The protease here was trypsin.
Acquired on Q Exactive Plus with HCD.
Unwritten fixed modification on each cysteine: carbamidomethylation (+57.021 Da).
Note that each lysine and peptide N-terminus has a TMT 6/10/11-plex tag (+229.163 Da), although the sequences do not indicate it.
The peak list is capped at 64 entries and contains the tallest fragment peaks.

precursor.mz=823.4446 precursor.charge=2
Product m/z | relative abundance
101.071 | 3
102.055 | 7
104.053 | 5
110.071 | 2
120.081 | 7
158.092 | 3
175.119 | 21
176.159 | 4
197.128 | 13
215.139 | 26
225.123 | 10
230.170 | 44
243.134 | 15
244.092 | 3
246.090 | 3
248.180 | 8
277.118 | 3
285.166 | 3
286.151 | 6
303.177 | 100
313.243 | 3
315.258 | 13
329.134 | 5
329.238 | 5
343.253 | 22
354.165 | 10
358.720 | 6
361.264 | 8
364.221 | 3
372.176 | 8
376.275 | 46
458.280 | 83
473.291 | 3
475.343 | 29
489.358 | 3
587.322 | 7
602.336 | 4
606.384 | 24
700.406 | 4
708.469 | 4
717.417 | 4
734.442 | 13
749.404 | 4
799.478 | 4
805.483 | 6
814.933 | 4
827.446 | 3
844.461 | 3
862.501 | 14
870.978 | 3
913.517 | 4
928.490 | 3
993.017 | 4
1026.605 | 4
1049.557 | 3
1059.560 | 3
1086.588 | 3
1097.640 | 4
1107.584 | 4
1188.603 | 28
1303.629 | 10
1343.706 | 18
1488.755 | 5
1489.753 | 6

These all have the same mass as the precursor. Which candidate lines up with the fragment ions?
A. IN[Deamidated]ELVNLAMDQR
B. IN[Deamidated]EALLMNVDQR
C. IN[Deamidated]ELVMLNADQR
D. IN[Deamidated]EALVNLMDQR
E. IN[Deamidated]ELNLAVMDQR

Answer: A
The matched b and y ions number 14 for A, 9 for B, 11 for C, 10 for D and 11 for E.

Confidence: 0.99
Marked peaks: imm. Q 101.071, imm. E 102.055, imm. M 104.053, y1-NH3 158.092, y1 175.119, int(EL-CO) 215.139, int(EL-H2O) 225.123, cleaved tag 230.170, int(EL) 243.134, int(DQ) 244.092, y2-H2O 285.166, y2-NH3 286.151, y2 303.177, a1 315.258, b1 343.253, b2 458.280, b3 587.322, b4 700.406, b5 799.478, prec-NH3++ 814.933, b6 913.517, b7 1026.605, y9 1059.560, b8 1097.640, y10 1188.603, y11 1303.629, b10 1343.706